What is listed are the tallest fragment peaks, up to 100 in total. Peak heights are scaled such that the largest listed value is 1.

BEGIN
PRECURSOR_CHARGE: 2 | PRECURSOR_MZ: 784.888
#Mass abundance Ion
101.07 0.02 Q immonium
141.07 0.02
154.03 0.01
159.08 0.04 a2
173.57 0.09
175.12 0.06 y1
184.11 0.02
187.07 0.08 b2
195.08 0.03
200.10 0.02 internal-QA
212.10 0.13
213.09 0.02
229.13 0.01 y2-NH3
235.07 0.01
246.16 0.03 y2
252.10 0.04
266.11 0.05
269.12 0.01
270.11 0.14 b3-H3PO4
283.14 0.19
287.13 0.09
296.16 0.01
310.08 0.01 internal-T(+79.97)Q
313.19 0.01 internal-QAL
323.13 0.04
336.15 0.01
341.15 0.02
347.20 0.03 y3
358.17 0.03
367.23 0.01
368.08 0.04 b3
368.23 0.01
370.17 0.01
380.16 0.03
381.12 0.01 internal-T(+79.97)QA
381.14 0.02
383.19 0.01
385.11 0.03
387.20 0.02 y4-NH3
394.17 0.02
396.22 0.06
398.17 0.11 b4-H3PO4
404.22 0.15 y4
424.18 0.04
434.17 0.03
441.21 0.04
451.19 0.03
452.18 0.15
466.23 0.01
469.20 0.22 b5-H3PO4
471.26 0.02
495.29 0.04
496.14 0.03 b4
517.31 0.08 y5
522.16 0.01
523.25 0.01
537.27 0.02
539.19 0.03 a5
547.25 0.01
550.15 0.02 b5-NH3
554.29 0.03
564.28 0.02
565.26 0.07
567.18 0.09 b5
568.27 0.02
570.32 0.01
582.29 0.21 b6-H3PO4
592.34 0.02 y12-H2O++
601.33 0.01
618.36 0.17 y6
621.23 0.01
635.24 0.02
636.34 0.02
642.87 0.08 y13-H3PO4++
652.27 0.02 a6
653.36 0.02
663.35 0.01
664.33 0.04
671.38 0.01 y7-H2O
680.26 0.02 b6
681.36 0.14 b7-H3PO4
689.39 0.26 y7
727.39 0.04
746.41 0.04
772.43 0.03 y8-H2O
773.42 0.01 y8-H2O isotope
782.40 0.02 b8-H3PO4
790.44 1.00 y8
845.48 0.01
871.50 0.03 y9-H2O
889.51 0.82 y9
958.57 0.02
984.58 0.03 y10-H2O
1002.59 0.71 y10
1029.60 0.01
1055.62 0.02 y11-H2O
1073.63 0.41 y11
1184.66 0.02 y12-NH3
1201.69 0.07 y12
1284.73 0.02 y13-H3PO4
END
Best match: GET(+79.97)QALVTATLGTAR
Confidence: 99%
Modifications: phosphorylation on T3
Molecular formula: C62H110N19O26P
Calculated monoisotopic mass: 1567.7607 Da
Cleavages seen: 13 of 14
Order taken from the database: G1-E2

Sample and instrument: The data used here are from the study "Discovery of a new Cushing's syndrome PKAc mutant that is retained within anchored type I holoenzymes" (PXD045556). Organisms in this study: Escherichia coli and Homo sapiens. Purified recombinant PKAc was reduced, alkylated and digested with trypsin (or elastase), then cleaned up on SCX stage tips. Nano-LC on an Easy-Spray C18 column, 60-min gradient, Orbitrap Fusion with HCD data-dependent MS/MS. Conditions of this sample: material: purified recombinant PKA catalytic subunit; genotype: PKAc W196G; method: nano-LC C18, Orbitrap Fusion, HCD DDA.